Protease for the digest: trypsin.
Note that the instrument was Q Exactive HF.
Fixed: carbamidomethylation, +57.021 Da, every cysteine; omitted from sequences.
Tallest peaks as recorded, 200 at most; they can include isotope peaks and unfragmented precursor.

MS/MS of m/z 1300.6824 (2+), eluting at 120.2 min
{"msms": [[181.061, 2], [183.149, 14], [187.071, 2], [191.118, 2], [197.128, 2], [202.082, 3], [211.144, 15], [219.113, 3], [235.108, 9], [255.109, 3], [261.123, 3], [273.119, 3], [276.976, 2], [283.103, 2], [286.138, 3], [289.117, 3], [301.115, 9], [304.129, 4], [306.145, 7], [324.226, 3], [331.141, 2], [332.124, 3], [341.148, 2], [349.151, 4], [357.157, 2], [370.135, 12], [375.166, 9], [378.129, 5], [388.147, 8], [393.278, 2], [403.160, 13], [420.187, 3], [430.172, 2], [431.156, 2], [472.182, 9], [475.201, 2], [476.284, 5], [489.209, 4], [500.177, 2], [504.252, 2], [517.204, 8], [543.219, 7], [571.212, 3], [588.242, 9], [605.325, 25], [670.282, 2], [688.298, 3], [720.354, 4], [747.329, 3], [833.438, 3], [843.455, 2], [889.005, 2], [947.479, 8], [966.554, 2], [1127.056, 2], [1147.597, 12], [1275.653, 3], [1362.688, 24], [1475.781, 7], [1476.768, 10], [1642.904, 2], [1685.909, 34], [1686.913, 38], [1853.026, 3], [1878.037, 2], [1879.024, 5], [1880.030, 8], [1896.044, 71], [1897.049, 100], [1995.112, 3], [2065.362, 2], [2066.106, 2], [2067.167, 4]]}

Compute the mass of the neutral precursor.
It comes to 2599.350 Da, via (m/z − 1.00728) × 2.

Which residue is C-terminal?
Arginine [R].

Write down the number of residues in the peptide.
24 residues.

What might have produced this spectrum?
1) DANSFAVPIPLISQSLNLDETTVR, probability 0.99

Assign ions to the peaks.
183.149 PI-CO internal, 187.071 b2, 191.118 FA-CO internal, 197.128 VP internal, 202.082 NS internal, 211.144 PI internal, 219.113 FA internal, 235.108 SF internal, 273.119 a3, 283.103 b3-H2O, 301.115 b3, 306.145 SFA internal, 324.226 IPL internal, 331.141 NSF-H2O internal, 349.151 NSF internal, 370.135 b4-H2O, 388.147 b4, 420.187 ANSF internal, 476.284 y4, 517.204 b5-H2O, 588.242 b6-H2O, 605.325 y5, 688.298 b7-NH3, 720.354 y6, 833.438 y7, 843.455 y15++, 947.479 y8, 1147.597 y10, 1275.653 y11, 1362.688 y12, 1475.781 y13, 1685.909 y15, 1686.913 y15 13C, 1878.037 y17-H2O, 1879.024 y17-NH3, 1880.030 y17-NH3 13C, 1896.044 y17, 1897.049 y17 13C, 1995.112 y18